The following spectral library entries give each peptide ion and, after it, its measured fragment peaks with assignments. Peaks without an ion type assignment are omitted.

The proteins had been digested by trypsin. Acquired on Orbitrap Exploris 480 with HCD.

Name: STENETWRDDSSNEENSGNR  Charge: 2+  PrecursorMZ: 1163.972
BEGIN PEAKS
1) 112.087	3 immonium R-NH3
2) 175.118	10 y1
3) 346.182	2 y3
4) 433.215	4 y4
5) 530.230	3 y5-NH3
6) 547.258	12 y5
7) 676.300	11 y6
8) 805.347	2 y7
9) 883.868	11 y15^2
10) 919.379	3 y8
11) 948.393	2 y16^2
12) 996.909	3 y17-NH3^2
13) 1004.441	3 b8
14) 1005.414	21 y17^2
15) 1076.425	2 y10-NH3
16) 1093.449	46 y10
17) 1119.466	19 b9
18) 1154.970	36 parent-H2O^2
19) 1155.470	100 parent-NH3^2
20) 1191.462	2 y11-NH3
21) 1208.475	17 y11
22) 1234.493	37 b10
23) 1305.503	3 y12-H2O
24) 1323.509	6 y12
25) 1462.586	3 y13-NH3
26) 1780.706	5 b15
27) 2152.844	2 b19
END PEAKS
How sure: confident, 99%

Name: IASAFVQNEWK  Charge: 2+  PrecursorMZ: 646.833
BEGIN PEAKS
1) 101.071	12 immonium Q
2) 102.055	11 immonium E
3) 120.081	51 immonium F
4) 129.102	55 y1-H2O
5) 130.086	18 y1-NH3
6) 131.081	11 internal AS-CO
7) 147.113	39 y1
8) 157.133	85 a2
9) 159.076	15 internal AS
10) 185.128	82 b2
11) 244.092	9 internal NE
12) 254.149	20 b3-H2O
13) 272.160	21 b3
14) 306.144	14 internal SAF
15) 325.187	16 b4-H2O
16) 333.191	20 y2
17) 576.276	24 y4
18) 581.289	10 y10-H2O^2
19) 687.306	17 y5-NH3
20) 704.335	43 y5
21) 803.404	67 y6
22) 950.472	73 y7
23) 1021.510	28 y8
24) 1108.541	100 y9
25) 1179.579	42 y10
END PEAKS
How sure: confident, 99%

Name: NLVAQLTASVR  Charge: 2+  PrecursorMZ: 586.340
BEGIN PEAKS
1) 101.071	13 immonium Q
2) 175.119	19 y1
3) 200.139	95 a2
4) 228.134	58 b2
5) 258.143	18 internal ASV
6) 327.203	32 b3
7) 533.304	20 y5
8) 646.389	20 y6
9) 774.447	28 y7
10) 845.482	100 y8
11) 944.551	58 y9
END PEAKS
How sure: confident, 99%